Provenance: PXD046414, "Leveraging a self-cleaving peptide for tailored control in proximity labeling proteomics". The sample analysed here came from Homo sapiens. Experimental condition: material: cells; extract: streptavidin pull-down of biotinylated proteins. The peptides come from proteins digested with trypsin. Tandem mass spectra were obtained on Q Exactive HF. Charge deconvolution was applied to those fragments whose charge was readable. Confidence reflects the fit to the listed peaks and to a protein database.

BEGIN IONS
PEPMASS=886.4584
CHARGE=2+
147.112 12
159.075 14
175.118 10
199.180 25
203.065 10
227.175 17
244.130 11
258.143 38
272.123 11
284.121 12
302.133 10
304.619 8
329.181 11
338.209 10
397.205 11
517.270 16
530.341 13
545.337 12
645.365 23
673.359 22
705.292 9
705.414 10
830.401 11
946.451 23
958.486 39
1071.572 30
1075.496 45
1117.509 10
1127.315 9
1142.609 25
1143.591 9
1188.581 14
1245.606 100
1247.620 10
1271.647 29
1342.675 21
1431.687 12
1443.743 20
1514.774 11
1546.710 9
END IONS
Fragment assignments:
- 147.112: y1
- 673.359: y6
- 958.486: y9
- 1071.572: y10
- 1142.609: y11
- 1271.647: y12
- 1342.675: y13
- 1443.743: y14
- 1514.774: y15
- 159.075: b2
- 258.143: b3
- 329.181: b4
- 244.130: y2-H2O
- 203.065: internal SD
- 272.123: internal AEA
- 284.121: internal TAE-H2O
- 302.133: internal TAE
Match: SAVATAEALGLDRPASDK
How sure: probable
Next best: none close
Mods: none | Chemical formula: C74H126N22O28 | Precursor mass error: -5.0 ppm | Intensity explained: 44% | Bond coverage: 10 of 17 | Protein match: BCL-6 corepressor (BCOR, Q6W2J9) | Organism: Homo sapiens